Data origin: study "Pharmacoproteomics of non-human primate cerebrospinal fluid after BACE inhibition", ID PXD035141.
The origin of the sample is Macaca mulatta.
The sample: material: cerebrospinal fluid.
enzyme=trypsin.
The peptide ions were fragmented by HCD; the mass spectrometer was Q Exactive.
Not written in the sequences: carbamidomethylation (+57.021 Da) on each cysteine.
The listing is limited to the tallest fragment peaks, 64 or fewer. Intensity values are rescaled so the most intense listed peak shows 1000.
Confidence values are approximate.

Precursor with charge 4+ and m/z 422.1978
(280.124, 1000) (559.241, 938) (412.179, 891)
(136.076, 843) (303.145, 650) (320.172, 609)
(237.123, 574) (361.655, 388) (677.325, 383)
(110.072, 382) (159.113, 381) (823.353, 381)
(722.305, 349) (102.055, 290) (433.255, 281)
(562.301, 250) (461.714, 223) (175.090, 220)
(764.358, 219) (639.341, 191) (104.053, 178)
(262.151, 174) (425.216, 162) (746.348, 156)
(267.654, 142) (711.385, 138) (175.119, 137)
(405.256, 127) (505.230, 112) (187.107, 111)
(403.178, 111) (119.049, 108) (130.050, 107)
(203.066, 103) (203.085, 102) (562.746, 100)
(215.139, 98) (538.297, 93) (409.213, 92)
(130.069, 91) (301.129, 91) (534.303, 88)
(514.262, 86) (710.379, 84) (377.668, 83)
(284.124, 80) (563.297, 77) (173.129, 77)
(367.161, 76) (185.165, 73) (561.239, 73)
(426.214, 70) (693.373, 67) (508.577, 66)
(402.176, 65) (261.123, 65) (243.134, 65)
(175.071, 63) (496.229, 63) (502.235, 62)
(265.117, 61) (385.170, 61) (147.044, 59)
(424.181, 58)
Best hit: YRLEDSVTYHCSR (99%)
Modifications: only the fixed ones | Chemical formula: C71H108N22O24S | Calculated monoisotopic mass: 1684.7628 Da | Precursor mass error: -0.4 ppm | Matched intensity: 80% | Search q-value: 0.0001 | Precursor neutral mass: 1684.762 Da | Order not shown by the fragments: Y1-R2, H10-C11
Annotation: 102.055 Imm-E | 110.072 Imm-H | 136.076 Imm-Y | 159.113 int SV-CO | 175.071 int DS-CO | 175.119 y1 | 187.107 int SV | 203.066 int DS | 215.139 int LE-CO | 237.123 int TY-CO | 243.134 int LE | 262.151 y2 | 265.117 int TY | 280.124 y4²⁺ | 301.129 int YH | 303.145 b2-NH3 | 320.172 b2 | 361.655 y5²⁺ | 402.176 int TYH | 403.178 y6-H2O²⁺ | 405.256 a3 | 412.179 y6²⁺ | 433.255 b3 | 461.714 y7²⁺ | 496.229 y8-H2O²⁺ | 505.230 y8²⁺ | 514.262 int RLED | 534.303 a4 | 559.241 y4 | 562.301 b4 | 562.746 y9²⁺ | 677.325 b5 | 722.305 y5 | 746.348 b6-H2O | 764.358 b6 | 823.353 y6